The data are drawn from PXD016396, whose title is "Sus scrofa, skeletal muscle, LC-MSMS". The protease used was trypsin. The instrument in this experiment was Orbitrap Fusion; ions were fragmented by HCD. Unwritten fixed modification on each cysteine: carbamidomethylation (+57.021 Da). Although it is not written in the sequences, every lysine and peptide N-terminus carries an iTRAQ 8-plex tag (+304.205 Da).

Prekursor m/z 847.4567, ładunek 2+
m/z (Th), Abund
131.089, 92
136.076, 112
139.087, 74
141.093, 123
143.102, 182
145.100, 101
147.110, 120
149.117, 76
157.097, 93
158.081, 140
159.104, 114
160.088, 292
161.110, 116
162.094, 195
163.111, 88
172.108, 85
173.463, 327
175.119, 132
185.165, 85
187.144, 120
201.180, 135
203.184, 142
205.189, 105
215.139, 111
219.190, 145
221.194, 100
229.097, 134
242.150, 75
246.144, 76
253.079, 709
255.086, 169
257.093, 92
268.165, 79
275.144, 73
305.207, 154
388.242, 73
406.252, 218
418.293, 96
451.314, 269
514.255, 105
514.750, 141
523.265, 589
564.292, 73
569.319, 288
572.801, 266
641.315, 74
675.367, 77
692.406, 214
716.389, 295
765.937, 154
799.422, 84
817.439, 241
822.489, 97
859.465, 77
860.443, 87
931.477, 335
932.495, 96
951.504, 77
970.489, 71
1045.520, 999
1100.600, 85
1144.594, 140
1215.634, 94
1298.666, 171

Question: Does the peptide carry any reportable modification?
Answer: Nope.

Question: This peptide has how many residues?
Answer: A total of 12 residues.

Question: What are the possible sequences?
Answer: {"TYFTNNVATLVF": "99%"}

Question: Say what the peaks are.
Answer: 136.076 immonium Y, 569.319 b2, 716.389 b3, 799.422 b4-H2O, 817.439 b4, 859.465 y8-H2O, 860.443 y8-NH3, 931.477 b5, 1045.520 b6, 1144.594 b7, 1215.634 b8, 1298.666 b9-H2O

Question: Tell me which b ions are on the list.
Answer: b2, b3, b4, b5, b6, b7 and b8.